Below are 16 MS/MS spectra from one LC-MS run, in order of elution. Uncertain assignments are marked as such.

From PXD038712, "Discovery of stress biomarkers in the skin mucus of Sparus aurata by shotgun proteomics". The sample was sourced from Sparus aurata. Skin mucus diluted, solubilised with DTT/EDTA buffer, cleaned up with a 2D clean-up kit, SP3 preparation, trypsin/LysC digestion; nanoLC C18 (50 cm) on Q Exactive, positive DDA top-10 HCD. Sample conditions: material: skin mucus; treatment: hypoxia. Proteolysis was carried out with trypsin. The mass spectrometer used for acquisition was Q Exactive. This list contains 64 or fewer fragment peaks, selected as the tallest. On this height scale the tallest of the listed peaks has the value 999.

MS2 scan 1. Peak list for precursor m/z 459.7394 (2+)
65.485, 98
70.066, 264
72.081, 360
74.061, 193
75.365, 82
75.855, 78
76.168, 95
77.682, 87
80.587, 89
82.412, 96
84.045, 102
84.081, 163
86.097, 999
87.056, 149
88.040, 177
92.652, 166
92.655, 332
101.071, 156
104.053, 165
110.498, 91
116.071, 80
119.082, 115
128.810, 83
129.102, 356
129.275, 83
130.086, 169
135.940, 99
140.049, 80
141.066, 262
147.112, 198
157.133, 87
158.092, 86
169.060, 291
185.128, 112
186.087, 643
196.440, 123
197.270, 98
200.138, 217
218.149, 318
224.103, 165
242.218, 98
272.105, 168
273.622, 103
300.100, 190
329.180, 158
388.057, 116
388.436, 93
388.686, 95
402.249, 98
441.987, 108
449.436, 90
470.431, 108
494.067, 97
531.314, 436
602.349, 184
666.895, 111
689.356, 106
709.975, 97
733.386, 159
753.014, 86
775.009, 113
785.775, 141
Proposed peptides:
1. ANMAALEAK (prob. 99%)
Protein match: Myosin-9 (MYH9, A0A671YF00); Order not fixed by the main ion series: A1-N2, A5-E7
Fragment matches: [(147.112, "y(1)"), (218.149, "y(2)"), (531.314, "y(5)"), (602.349, "y(6)"), (733.386, "y(7)"), (186.087, "b(2)"), (129.102, "y(1)-H2O"), (130.086, "y(1)-NH3"), (200.138, "y(2)-H2O"), (329.180, "y(3)-H2O"), (169.060, "b(2)-NH3"), (300.100, "b(3)-NH3"), (158.092, "a(2)"), (84.045, "imm. E-H2O"), (84.081, "imm. K-NH3"), (86.097, "imm. L/I"), (87.056, "imm. N"), (104.053, "imm. M")]

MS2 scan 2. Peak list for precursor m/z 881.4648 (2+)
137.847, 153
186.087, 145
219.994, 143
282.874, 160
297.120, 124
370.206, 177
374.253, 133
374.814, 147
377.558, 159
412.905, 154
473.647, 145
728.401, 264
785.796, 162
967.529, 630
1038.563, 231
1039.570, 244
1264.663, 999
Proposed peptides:
1. ALGQQPEAPAAPVQTQR (prob. 90%)
Protein match: Protein transport protein Sec31A (SEC31A, A0A671WPR0); Order not fixed by the main ion series: A1-Q4, P6-E7, P9-A11, P12-R17
Fragment matches: [(728.401, "y(6)"), (967.529, "y(9)"), (1038.563, "y(10)"), (1264.663, "y(12)"), (370.206, "b(4)"), (186.087, "GQ internal"), (1039.570, "y(10) M+1")]

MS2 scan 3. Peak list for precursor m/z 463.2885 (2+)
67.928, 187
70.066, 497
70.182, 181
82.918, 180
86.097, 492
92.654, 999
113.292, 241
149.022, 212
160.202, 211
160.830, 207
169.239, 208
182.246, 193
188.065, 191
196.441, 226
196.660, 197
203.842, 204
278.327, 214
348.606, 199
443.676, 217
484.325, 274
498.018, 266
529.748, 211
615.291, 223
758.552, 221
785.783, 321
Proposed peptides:
1. RERPVLR (prob. 60%)
Fragment matches: [(484.325, "y(4)"), (70.066, "imm. P"), (86.097, "imm. L/I")]

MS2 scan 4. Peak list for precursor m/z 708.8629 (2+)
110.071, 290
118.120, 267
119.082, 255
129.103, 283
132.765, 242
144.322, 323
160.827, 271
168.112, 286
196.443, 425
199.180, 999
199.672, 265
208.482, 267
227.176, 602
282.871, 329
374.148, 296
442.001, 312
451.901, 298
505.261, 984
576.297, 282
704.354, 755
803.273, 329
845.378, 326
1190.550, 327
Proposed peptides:
1. LLEEDIQAPSSSK (prob. 90%)
Protein match: RNA polymerase II-associated factor 1 homolog (PAF1, A0A671UMJ8); Order not fixed by the main ion series: E3-I6, P9-K13
Fragment matches: [(505.261, "y(5)"), (576.297, "y(6)"), (704.354, "y(7)"), (1190.550, "y(11)"), (227.176, "b(2)"), (129.103, "y(1)-H2O"), (199.180, "a(2)")]

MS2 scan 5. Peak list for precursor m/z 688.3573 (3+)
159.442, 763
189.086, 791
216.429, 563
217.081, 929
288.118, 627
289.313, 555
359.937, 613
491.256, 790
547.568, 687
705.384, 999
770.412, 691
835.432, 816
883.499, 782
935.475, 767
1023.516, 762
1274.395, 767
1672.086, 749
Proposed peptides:
1. SEALNKEVAVSTETLQTSR (prob. 90%)
Protein match: Keratin, type I cytoskeletal 13-like (LOC115575999, A0A671WEC4); Order not fixed by the main ion series: S1-E2, L4-S11, T12-E13, T14-L15, Q16-R19
Fragment matches: [(491.256, "y(4)"), (705.384, "y(6)"), (935.475, "y(8)"), (217.081, "b(2)"), (288.118, "b(3)"), (189.086, "a(2)")]

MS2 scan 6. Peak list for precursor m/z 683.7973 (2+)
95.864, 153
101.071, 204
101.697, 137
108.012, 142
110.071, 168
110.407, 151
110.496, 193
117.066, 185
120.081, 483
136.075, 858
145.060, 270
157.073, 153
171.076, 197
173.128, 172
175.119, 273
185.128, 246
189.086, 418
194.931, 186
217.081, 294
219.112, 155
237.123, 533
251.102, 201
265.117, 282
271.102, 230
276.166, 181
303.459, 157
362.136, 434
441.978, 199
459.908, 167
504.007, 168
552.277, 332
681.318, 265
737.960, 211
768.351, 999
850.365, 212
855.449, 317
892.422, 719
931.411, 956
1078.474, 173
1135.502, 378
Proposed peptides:
1. SGSGFYSEFETR (prob. 99%)
Protein match: Desmoglein-2-like (LOC115592030, A0A671UTI0); Order not fixed by the main ion series: S1-G2, F9-E10
Fragment matches: [(175.119, "y(1)"), (276.166, "y(2)"), (552.277, "y(4)"), (681.318, "y(5)"), (768.351, "y(6)"), (931.411, "y(7)"), (1078.474, "y(8)"), (1135.502, "y(9)"), (145.060, "b(2)"), (271.102, "b(4)-H2O"), (117.066, "a(2)"), (189.086, "SE-CO internal"), (217.081, "SE internal"), (251.102, "YS internal"), (120.081, "imm. F"), (136.075, "imm. Y")]

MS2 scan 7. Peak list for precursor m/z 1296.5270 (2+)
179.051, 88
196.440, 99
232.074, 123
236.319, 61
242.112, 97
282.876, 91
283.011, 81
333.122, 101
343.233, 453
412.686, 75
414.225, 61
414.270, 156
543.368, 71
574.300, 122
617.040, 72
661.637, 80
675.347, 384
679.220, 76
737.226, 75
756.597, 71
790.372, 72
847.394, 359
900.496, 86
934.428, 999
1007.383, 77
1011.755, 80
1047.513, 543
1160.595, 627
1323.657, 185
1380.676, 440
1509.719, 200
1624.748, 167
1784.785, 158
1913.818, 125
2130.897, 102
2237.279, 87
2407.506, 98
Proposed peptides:
1. AC[+57.0215]TEGC[+57.0215]EC[+57.0215]DEGYLLSGDTC[+57.0215]APVK (prob. 99%)
Protein match: Fc gamma binding protein (FCGBP, A0A671TVG4); Order not fixed by the main ion series: A1-C2, E4-C6, P21-K23
Fragment matches: [(343.233, "y(3)"), (414.270, "y(4)"), (574.300, "y(5)"), (675.347, "y(6)"), (790.372, "y(7)"), (847.394, "y(8)"), (934.428, "y(9)"), (1047.513, "y(10)"), (1160.595, "y(11)"), (1323.657, "y(12)"), (1380.676, "y(13)"), (1509.719, "y(14)"), (1624.748, "y(15)"), (1784.785, "y(16)"), (1913.818, "y(17)"), (232.074, "b(2)"), (333.122, "b(3)"), (679.220, "b(6)")]

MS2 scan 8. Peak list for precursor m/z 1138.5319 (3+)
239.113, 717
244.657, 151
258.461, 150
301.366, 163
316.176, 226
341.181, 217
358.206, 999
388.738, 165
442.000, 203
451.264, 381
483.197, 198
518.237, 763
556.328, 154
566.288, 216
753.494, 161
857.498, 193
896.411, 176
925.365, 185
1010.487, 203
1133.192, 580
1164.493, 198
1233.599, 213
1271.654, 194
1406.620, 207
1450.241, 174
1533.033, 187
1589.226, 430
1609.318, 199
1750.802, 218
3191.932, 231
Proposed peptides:
1. HTIVDENSNGNGPAWASGVNKDDYQLIC[+57.0215]PNK (prob. 90%)
Order not fixed by the main ion series: H1-T2, I3-V4, E6-S8, N9-A14, W15-I27, P29-K31
Fragment matches: [(358.206, "y(3)"), (518.237, "y(4)"), (239.113, "b(2)"), (451.264, "b(4)"), (566.288, "b(5)"), (896.411, "b(8)"), (1406.620, "b(14)"), (341.181, "y(3)-NH3"), (1164.493, "b(11)-NH3")]

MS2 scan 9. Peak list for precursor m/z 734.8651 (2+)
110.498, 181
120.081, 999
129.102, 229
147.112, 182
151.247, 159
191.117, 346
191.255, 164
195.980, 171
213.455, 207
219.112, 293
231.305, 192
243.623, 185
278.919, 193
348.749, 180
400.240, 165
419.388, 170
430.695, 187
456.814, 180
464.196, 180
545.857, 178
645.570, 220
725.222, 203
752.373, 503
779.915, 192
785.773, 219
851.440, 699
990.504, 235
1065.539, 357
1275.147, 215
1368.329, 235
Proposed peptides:
1. FAGQDVVFQC[+57.0215]LGK (prob. 90%)
Protein match: Kinesin family member 13B (KIF13B, A0A671XLT9); Order not fixed by the main ion series: F1-A2, G3-Q4, D5-V6, F8-G12
Fragment matches: [(147.112, "y(1)"), (752.373, "y(6)"), (851.440, "y(7)"), (1065.539, "y(9)"), (219.112, "b(2)"), (129.102, "y(1)-H2O"), (191.117, "a(2)"), (120.081, "imm. F")]

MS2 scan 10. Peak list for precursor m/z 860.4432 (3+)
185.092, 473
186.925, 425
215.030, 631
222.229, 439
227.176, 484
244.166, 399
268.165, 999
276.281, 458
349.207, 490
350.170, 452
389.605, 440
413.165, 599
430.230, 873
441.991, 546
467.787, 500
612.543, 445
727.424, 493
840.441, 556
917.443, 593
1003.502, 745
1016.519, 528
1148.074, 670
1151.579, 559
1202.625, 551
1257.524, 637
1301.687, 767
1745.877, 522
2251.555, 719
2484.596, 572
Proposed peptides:
1. VSVVQYSRDPAVQFYLNTYTTK (prob. 60%)
Fragment matches: [(349.207, "y(3)"), (840.441, "y(7)"), (1003.502, "y(8)"), (1202.625, "b(11)"), (1301.687, "b(12)"), (268.165, "b(3)-H2O"), (1016.519, "b(9)-H2O")]

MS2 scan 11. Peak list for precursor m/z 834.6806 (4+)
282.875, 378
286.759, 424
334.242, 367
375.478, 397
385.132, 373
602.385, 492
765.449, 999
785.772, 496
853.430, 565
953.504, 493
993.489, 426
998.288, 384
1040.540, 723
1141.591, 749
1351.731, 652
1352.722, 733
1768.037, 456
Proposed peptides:
1. AKTEVVDNKDGTYTVTYVPLTSGMYTLQLK (prob. 60%)
Fragment matches: [(602.385, "y(5)"), (765.449, "y(6)"), (953.504, "y(8)"), (1040.540, "y(9)"), (1141.591, "y(10)"), (1351.731, "y(12)")]

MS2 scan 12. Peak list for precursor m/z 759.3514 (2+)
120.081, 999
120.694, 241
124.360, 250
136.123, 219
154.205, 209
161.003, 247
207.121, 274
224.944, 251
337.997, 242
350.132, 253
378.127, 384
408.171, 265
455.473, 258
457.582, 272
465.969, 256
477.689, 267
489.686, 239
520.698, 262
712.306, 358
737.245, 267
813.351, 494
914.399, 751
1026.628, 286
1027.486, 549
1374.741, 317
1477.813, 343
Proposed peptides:
1. DDFLITTGFDSMR (prob. 90%)
Protein match: Coronin (CORO7, A0A671Y994); Order not fixed by the main ion series: D1-F3, G8-R13
Fragment matches: [(712.306, "y(6)"), (813.351, "y(7)"), (914.399, "y(8)"), (1027.486, "y(9)"), (378.127, "b(3)"), (350.132, "a(3)"), (120.081, "imm. F")]

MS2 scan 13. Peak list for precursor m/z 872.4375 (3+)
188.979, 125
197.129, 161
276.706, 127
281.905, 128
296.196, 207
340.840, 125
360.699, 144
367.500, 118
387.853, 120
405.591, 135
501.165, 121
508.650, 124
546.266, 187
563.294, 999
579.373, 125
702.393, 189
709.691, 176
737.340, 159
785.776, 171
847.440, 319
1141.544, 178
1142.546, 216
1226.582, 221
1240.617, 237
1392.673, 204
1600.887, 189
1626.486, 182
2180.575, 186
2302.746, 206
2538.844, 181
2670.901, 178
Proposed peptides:
1. AYYEQTGVGPLPVVMYNGIPYQR (prob. 60%)
Fragment matches: [(563.294, "y(4)"), (847.440, "y(7)"), (1141.544, "y(9)"), (1240.617, "y(10)"), (546.266, "y(4)-NH3"), (296.196, "PVV internal"), (1142.546, "y(9) M+1")]

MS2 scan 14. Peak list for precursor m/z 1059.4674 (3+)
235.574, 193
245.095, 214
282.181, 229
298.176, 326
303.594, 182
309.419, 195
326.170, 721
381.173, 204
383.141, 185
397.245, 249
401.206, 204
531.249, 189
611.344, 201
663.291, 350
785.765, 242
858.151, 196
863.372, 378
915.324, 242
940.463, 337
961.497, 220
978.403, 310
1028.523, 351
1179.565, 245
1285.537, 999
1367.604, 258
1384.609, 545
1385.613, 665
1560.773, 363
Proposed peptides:
1. APIATVEEEDDDVPDLVENFDEASKDEAN (prob. 90%)
Protein match: Transcription factor BTF3 (BTF3, A0A671VZR6); Order not fixed by the main ion series: A1-I3, A4-E9, P14-F20, E22-A23, S24-N29
Fragment matches: [(663.291, "y(6)"), (863.372, "y(8)"), (978.403, "y(9)"), (282.181, "b(3)"), (940.463, "b(9)"), (1285.537, "b(12)"), (1384.609, "b(13)"), (326.170, "PDL internal"), (401.206, "ATVE internal"), (1385.613, "b(13) M+1")]

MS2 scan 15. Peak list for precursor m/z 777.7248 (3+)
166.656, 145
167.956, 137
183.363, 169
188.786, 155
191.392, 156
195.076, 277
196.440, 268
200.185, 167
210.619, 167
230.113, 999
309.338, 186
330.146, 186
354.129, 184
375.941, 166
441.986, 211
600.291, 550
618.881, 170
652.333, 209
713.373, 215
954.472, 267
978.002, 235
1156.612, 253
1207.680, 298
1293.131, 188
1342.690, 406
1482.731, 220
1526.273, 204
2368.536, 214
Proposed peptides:
1. TQFPESWLWSDIKLPAC[+57.0215]PR (prob. 90%)
Order not fixed by the main ion series: T1-Q2, P4-L8, S10-K13, P15-R19
Fragment matches: [(600.291, "y(5)"), (713.373, "y(6)"), (1156.612, "y(10)"), (1342.690, "y(11)"), (978.002, "y(16)++"), (652.333, "y(16)+++"), (230.113, "b(2)")]

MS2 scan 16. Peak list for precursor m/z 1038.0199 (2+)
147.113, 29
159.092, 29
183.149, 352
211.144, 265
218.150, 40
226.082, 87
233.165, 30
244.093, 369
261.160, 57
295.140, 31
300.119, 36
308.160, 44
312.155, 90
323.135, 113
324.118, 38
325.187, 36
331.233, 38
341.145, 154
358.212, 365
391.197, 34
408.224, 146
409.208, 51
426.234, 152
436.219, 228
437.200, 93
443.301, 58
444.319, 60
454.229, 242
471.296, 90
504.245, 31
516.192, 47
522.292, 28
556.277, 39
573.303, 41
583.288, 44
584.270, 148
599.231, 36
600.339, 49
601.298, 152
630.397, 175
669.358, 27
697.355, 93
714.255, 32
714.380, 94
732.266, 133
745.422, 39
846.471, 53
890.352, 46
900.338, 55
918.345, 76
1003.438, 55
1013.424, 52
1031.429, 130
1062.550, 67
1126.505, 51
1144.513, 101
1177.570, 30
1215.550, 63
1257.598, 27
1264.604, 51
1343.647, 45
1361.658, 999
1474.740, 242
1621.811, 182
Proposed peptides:
1. ENPIFLPSDSETDWLLAK (prob. 99%)
Protein match: Uncharacterized protein (LOC115573999, A0A671WVG5); Order not fixed by the main ion series: E1-N2, S10-E11
Fragment matches: [(147.113, "y(1)"), (218.150, "y(2)"), (331.233, "y(3)"), (444.319, "y(4)"), (630.397, "y(5)"), (745.422, "y(6)"), (846.471, "y(7)"), (1062.550, "y(9)"), (1177.570, "y(10)"), (1264.604, "y(11)"), (1361.658, "y(12)"), (1474.740, "y(13)"), (1621.811, "y(14)"), (244.093, "b(2)"), (341.145, "b(3)"), (454.229, "b(4)"), (601.298, "b(5)"), (714.380, "b(6)"), (1343.647, "y(12)-H2O"), (226.082, "b(2)-H2O"), (323.135, "b(3)-H2O"), (324.118, "b(3)-NH3"), (436.219, "b(4)-H2O"), (437.200, "b(4)-NH3"), (583.288, "b(5)-H2O"), (584.270, "b(5)-NH3"), (697.355, "b(6)-NH3"), (426.234, "a(4)"), (573.303, "a(5)"), (183.149, "PI-CO internal"), (211.144, "PI internal"), (233.165, "IF-CO internal"), (261.160, "IF internal"), (300.119, "PSD internal"), (325.187, "NPI internal"), (358.212, "PIF internal"), (471.296, "PIFL internal"), (516.192, "PSDSE internal"), (159.092, "imm. W")]